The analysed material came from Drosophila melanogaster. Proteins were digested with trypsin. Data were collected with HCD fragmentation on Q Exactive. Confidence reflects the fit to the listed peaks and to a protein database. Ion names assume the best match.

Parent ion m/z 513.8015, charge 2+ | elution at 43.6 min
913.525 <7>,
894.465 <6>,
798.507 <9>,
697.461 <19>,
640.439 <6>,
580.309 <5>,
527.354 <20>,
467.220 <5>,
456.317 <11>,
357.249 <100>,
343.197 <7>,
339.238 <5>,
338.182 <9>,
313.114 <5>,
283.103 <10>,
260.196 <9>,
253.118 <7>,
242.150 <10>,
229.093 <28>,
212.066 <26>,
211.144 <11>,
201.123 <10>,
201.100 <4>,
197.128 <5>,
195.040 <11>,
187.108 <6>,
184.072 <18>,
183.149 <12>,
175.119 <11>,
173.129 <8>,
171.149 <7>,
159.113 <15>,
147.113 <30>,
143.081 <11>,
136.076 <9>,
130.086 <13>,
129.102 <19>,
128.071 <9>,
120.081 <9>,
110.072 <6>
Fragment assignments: 129.102 = y1-H2O, 130.086 = y1-NH3, 147.113 = y1, 183.149 = internal-PL-CO, 197.128 = internal-VP, 201.100 = a2, 211.144 = internal-PL, 212.066 = b2-NH3, 229.093 = b2, 242.150 = internal-GIA, 260.196 = y2, 313.114 = b3-NH3, 339.238 = y3-H2O, 343.197 = internal-TGIA, 357.249 = y3, 456.317 = y4, 527.354 = y5, 640.439 = y6, 697.461 = y7, 798.507 = y8
Top hit: NNTGIAVPLK
Probability: 99%
Runners-up: none found
Mods: none; Elemental formula: C45H79N13O14; Monoisotopic mass: 1025.5869 Da; Share of listed intensity explained: 66%; Backbone bonds with an ion: 8 of 9; From protein: G patch domain-containing protein 4 (Dmel\CG15561, Q9V9Z8); Location: 22-31